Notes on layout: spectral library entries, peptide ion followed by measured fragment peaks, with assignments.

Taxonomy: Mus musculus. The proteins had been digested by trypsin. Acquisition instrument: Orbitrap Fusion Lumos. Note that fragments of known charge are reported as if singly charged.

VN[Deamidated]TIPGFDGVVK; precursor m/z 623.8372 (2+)
<pre>
[120.080] 2 [Imm-F]
[136.075] 2
[147.112] 2 [y1]
[185.164] 2
[187.144] 3
[213.159] 2
[215.102] 1 [b2]
[249.159] 3
[267.133] 3
[277.153] 2
[298.139] 6 [b3-H2O]
[312.155] 7 [int. N[Deamidated]TI-H2O]
[316.149] 4 [b3]
[330.164] 6 [int. N[Deamidated]TI]
[339.201] 1
[383.228] 4
[401.238] 8 [a4]
[402.270] 2 [y4]
[411.223] 7 [b4-H2O]
[429.234] 4 [b4]
[438.699] 1
[573.268] 2 [int. PGFDGV]
[672.335] 3
[673.822] 1
[721.386] 2 [y7]
[748.351] 1
[760.377] 1
[801.433] 1
[818.439] 100 [y8]
[829.398] 1
[848.395] 1
[873.468] 3
[876.389] 3
[931.524] 8 [y9]
[972.537] 5
[977.435] 5
[1016.995] 1
[1032.573] 1 [y10]
[1124.503] 2
[1142.516] 5
[1147.595] 8 [y11]
[1229.653] 1
[1247.503] 2
[1247.653] 6
[1654.775] 5
</pre>
Estimated probability: 99%

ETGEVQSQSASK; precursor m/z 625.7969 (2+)
<pre>
[110.071] 17
[129.102] 6 [y1-H2O]
[136.075] 5
[145.061] 2
[147.076] 4
[147.113] 6 [y1]
[154.087] 2
[175.119] 4
[185.092] 5
[187.071] 29 [int. GE]
[195.077] 6
[195.087] 4
[203.102] 10 [a2]
[213.086] 5 [b2-H2O]
[215.343] 2
[216.098] 3 [int. QS]
[216.134] 2 [y2-H2O]
[231.097] 5 [b2]
[234.145] 4 [y2]
[240.134] 2
[244.093] 2
[244.166] 2
[286.140] 8 [int. GEV]
[287.311] 2
[288.118] 3 [b3]
[302.938] 2
[305.182] 4 [y3]
[371.155] 6
[392.214] 21 [y4]
[399.151] 42 [b4-H2O]
[417.162] 6 [b4]
[417.719] 13 [y8²⁺]
[452.217] 3
[470.223] 5
[480.210] 2
[498.219] 8 [b5-H2O]
[501.747] 4 [y10-H2O²⁺]
[516.228] 4 [b5]
[520.272] 5 [y5]
[529.233] 2
[530.203] 2
[547.261] 4
[566.262] 3
[572.289] 3
[573.278] 20
[583.792] 8
[598.799] 17
[607.305] 76 [y6]
[617.299] 6
[620.277] 4
[622.509] 10
[644.291] 3 [b6]
[717.350] 6 [y7-H2O]
[718.334] 24 [y7-NH3]
[724.335] 2
[726.853] 2
[727.337] 2
[735.362] 100 [y7]
[834.431] 63 [y8]
[929.402] 4
[963.475] 4 [y9]
[1020.493] 64 [y10]
[1040.439] 3
[1186.587] 20
</pre>
Estimated probability: 99%